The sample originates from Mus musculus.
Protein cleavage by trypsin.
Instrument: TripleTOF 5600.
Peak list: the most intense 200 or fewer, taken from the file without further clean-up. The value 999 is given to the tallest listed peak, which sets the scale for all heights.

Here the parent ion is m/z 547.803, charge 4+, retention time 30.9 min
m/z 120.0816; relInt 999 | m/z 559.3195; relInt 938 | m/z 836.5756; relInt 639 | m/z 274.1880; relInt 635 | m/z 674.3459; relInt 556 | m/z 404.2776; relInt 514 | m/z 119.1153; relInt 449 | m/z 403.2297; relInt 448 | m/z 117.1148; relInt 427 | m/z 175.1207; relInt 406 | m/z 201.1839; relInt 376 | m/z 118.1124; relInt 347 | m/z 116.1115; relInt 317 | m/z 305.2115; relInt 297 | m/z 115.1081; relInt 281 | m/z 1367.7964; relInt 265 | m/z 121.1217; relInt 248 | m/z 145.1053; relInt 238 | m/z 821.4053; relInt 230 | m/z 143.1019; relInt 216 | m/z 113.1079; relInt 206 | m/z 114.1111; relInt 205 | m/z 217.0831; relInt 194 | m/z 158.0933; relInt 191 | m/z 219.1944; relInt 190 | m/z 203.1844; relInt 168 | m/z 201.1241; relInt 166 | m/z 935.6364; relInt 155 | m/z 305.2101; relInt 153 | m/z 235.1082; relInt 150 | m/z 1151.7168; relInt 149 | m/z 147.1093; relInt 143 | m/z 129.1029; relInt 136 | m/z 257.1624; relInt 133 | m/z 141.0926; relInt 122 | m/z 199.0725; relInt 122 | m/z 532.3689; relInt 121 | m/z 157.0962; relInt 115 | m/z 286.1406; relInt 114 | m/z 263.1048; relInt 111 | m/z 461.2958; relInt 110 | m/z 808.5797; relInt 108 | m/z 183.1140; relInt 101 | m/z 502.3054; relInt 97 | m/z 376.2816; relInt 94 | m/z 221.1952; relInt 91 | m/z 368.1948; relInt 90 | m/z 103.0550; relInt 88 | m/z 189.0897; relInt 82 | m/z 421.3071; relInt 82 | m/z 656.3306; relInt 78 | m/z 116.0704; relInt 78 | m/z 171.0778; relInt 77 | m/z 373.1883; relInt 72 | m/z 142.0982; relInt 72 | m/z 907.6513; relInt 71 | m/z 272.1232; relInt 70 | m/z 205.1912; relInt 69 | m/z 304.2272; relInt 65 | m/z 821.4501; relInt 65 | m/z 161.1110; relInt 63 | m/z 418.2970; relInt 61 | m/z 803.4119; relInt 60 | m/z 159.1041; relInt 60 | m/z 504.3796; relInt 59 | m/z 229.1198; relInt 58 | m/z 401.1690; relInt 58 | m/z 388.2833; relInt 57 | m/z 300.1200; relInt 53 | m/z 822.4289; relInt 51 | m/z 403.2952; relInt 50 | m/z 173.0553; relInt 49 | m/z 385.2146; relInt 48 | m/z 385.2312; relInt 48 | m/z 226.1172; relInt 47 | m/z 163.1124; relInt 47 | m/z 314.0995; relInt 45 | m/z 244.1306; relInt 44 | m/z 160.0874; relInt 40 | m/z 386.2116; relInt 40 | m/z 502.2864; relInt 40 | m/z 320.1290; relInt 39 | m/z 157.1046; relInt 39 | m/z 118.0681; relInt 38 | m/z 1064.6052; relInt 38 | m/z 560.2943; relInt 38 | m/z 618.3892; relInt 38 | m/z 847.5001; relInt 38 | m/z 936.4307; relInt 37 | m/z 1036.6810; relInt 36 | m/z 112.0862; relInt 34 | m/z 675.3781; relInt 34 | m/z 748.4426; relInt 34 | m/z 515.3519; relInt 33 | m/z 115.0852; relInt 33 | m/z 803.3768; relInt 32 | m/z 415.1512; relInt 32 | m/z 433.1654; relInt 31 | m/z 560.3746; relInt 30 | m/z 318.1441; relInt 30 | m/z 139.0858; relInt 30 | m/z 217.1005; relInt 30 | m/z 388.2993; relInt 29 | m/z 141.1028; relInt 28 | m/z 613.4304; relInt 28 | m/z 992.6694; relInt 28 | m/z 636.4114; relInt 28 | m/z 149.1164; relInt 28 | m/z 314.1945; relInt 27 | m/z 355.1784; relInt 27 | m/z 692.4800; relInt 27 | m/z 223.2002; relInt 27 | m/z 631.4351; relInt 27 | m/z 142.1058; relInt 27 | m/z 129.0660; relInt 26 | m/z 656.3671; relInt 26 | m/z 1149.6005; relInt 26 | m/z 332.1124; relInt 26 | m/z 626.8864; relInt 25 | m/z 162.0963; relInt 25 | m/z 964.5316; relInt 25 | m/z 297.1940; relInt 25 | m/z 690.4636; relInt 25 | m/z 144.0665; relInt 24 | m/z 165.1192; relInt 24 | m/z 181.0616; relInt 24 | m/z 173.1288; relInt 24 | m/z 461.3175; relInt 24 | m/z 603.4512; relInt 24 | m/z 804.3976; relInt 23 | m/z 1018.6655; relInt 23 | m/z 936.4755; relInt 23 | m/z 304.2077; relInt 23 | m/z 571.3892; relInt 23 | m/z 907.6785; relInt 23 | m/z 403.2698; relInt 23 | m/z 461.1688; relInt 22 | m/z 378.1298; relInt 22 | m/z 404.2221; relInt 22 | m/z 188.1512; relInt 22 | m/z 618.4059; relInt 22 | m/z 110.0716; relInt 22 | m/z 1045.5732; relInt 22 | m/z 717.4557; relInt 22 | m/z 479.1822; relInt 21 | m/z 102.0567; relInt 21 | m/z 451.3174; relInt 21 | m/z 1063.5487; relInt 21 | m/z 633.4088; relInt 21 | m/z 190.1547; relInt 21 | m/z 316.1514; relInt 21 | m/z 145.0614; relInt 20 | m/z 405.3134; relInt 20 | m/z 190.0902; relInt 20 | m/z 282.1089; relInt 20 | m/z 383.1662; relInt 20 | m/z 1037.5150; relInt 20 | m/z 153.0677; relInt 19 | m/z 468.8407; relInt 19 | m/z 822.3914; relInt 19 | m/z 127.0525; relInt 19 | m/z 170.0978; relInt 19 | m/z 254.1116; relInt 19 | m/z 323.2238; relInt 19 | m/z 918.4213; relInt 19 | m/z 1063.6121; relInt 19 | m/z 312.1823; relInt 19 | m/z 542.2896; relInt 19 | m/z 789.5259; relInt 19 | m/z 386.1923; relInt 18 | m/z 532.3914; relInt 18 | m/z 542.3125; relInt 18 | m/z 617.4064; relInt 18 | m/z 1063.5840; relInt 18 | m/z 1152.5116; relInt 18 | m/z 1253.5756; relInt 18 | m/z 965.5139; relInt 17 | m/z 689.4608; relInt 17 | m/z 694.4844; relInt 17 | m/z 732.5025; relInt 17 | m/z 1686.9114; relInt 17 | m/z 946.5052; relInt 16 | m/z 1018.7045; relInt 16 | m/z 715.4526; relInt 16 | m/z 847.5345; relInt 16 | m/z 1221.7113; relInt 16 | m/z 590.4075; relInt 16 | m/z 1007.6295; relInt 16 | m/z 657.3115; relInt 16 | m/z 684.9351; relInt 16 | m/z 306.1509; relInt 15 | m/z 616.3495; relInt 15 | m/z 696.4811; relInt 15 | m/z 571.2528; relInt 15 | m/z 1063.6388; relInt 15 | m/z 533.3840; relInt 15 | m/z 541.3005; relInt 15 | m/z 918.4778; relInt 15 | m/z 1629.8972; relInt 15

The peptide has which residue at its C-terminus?
Arginine (R).

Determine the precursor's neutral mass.
2187.183 Da, from (m/z − 1.00728) × 4.

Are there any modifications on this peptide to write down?
Yes. Reportable: an iTRAQ 8-plex tag on the N-terminus and an iTRAQ 8-plex tag on K2.

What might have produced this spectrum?
1. (itraq8)-VK(itraq8)VTDTDFDGVEVR - very strong

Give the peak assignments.
immonium R-17: 112.09
tag reporter: 113.11
tag reporter: 114.11
tag reporter: 115.11
tag reporter: 116.11
tag reporter: 117.11
tag reporter: 118.11
tag reporter: 119.12
tag reporter: 121.12
internal-GV-28: 129.10
internal-DG-28: 145.06
internal-GV: 157.10
y1-17: 158.09
internal-DG: 173.06
internal-VT-28: 173.13
y1: 175.12
internal-VT-18: 183.11
internal-TD-18: 199.07
internal-VT: 201.12
internal-TD: 217.08
y2-17: 257.16
internal-DGV: 272.12
y2: 274.19
internal-GVE: 286.14
whole tag: 305.21
internal-VTD: 316.15
a1: 376.28
internal-DFD: 378.13
y3-18: 385.21
y3: 403.23
b1: 404.28
y4: 502.31
y5-18: 541.30
y5-17: 542.29
y5: 559.32
b6(2+): 626.89
y6-18: 656.33
y6-17: 657.31
y6: 674.35
internal-K(itraq8)VTD: 748.44
y7-18: 803.41
y7-17: 804.40
a2: 808.58
y7: 821.41
b2: 836.58
a3: 907.65
y8-18: 918.42
b3: 935.64
y8: 936.43
b4-18: 1018.67
b4: 1036.68
b5: 1151.72
y10: 1152.51
y11: 1253.58
b7: 1367.80
b9: 1629.90
b10: 1686.91

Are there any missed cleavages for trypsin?
1, C-terminal to K2.

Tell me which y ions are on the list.
y1, y2, y3, y4, y5, y6, y7, y8, y10 and y11.

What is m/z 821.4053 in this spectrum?
Ion y7 is the peak at m/z 821.4053: the last 7 residues (FDGVEVR), charge 1+.

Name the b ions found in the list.
b1, b2, b3, b4, b5, b6, b7, b9 and b10.